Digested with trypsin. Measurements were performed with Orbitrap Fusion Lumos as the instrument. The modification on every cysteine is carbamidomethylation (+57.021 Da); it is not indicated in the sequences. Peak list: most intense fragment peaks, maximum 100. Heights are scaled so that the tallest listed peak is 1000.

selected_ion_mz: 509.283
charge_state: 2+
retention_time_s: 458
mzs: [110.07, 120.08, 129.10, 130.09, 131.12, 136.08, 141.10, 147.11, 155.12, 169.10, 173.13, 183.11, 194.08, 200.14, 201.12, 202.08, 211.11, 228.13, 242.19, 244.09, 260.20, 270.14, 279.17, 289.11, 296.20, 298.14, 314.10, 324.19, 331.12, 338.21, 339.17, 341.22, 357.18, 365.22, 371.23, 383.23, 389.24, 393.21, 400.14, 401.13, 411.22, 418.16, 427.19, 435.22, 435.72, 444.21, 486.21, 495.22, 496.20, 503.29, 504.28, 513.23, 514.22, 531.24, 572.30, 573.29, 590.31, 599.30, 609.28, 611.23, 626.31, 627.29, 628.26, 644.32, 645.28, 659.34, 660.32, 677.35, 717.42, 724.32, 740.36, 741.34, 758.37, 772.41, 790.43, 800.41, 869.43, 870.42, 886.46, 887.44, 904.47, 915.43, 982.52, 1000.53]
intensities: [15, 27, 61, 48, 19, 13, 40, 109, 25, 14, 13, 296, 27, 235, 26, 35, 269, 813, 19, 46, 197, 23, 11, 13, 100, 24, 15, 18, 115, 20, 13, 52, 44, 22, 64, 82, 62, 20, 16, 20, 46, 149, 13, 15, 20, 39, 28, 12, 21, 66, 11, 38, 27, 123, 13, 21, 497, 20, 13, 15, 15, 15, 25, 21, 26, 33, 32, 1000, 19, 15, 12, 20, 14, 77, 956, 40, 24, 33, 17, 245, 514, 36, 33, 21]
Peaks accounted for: 147.11 = y1 +K; 260.20 = y2 +L; 389.24 = y3 +E; 590.31 = y5 +SN; 677.35 = y6 +S; 790.43 = y7 +L; 904.47 = y8 +N; 228.13 = b2 +LN; 341.22 = b3 +L; 758.37 = b7; 129.10 = y1-H2O; 130.09 = y1-NH3; 242.19 = y2-H2O; 371.23 = y3-H2O; 572.30 = y5-H2O; 573.29 = y5-NH3; 659.34 = y6-H2O; 660.32 = y6-NH3; 772.41 = y7-H2O; 886.46 = y8-H2O; 887.44 = y8-NH3; 211.11 = b2-NH3; 324.19 = b3-NH3; 411.22 = b4-NH3; 740.36 = b7-H2O; 741.34 = b7-NH3; 200.14 = a2; 173.13 = internal-LS-CO; 183.11 = internal-LS-H2O; 201.12 = internal-LS; 202.08 = internal-SN; 244.09 = internal-NE; 289.11 = internal-SSN; 331.12 = internal-SNE; 339.17 = internal-NEL-H2O; 357.18 = internal-NEL; 418.16 = internal-SSNE; 444.21 = internal-SNEL
Top candidate: LNLSSNELK
Conf.: 99%
PTMs: none; Calculated monoisotopic mass: 1016.5502 Da; Observed mass: 1016.551 Da